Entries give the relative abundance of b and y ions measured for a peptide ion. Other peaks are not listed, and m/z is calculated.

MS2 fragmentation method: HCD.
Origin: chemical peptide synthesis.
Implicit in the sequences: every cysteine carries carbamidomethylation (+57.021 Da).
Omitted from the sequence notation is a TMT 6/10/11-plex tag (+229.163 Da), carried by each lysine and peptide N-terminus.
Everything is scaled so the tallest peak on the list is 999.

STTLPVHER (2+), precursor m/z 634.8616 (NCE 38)
175.119:869 = y1
304.162:120 = y2
317.202:290 = b1
418.250:140 = b2
441.220:130 = y3
483.285:200 = b7^2
519.298:500 = b3
540.289:30 = y4
547.806:140 = b8^2
632.382:999 = b4
637.342:440 = y5
729.434:130 = b5
750.426:120 = y6
828.503:689 = b6
851.473:130 = y7
952.521:200 = y8
965.562:90 = b7
1094.604:170 = b8

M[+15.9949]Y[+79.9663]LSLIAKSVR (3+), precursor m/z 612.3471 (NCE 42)
175.119:999 = y1
274.187:140 = y2
359.742:80 = y4^2
361.219:180 = y3
377.206:70 = b1
395.261:320 = y5^2
451.803:240 = y6^2
508.345:230 = y7^2
551.861:170 = y8^2
608.403:140 = y9^2
620.235:80 = b2
718.477:80 = y4
729.918:210 = y10^2
733.319:30 = b3
789.514:240 = y5
820.351:70 = b4
902.598:150 = y6
933.435:30 = b5
1015.683:70 = y7
1102.715:120 = y8
1215.799:30 = y9

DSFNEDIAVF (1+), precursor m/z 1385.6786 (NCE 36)
345.197:210 = b1
432.229:170 = b2
579.298:120 = b3
693.341:170 = b4
822.383:130 = b5
937.410:999 = b6
1050.494:130 = b7
1121.531:90 = b8

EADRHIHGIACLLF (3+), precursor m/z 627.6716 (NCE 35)
166.086:250 = y1
279.170:130 = y2
351.193:10 = b4^2
359.213:30 = b1
419.722:30 = b5^2
476.264:50 = b6^2
522.289:10 = y9^2
544.794:250 = b7^2
545.277:200 = b3
573.304:559 = b8^2
629.846:539 = b9^2
665.365:999 = b10^2
701.378:30 = b4
745.380:889 = b11^2
761.901:20 = y13^2
801.922:370 = b12^2
838.437:20 = b5
858.464:40 = b13^2
951.521:50 = b6
1088.580:30 = b7
1258.685:10 = b9
1329.723:10 = b10

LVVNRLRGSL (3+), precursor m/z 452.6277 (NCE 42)
132.102:190 = y1
219.134:70 = y2
343.254:949 = b1
351.224:20 = y6^2
406.271:180 = b5^2
408.246:10 = y7^2
432.257:200 = y4
442.323:999 = b2
457.780:30 = y8^2
462.813:50 = b6^2
507.314:150 = y9^2
541.391:170 = b3
545.341:200 = y5
655.434:50 = b4

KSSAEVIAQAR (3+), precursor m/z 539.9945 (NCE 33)
175.119:400 = y1
246.156:30 = y2
294.218:160 = b1^2
337.734:100 = b2^2
374.215:60 = y3
381.250:190 = b3^2
416.768:140 = b4^2
445.252:150 = y4
481.290:719 = b5^2
530.824:999 = b6^2
558.336:220 = y5
587.366:599 = b7^2
622.884:400 = b8^2
657.404:170 = y6
686.914:190 = b9^2
722.432:110 = b10^2
786.447:90 = y7
857.484:70 = y8
944.516:40 = y9
961.572:30 = b5
1031.548:60 = y10
1060.640:30 = b6
1244.761:20 = b8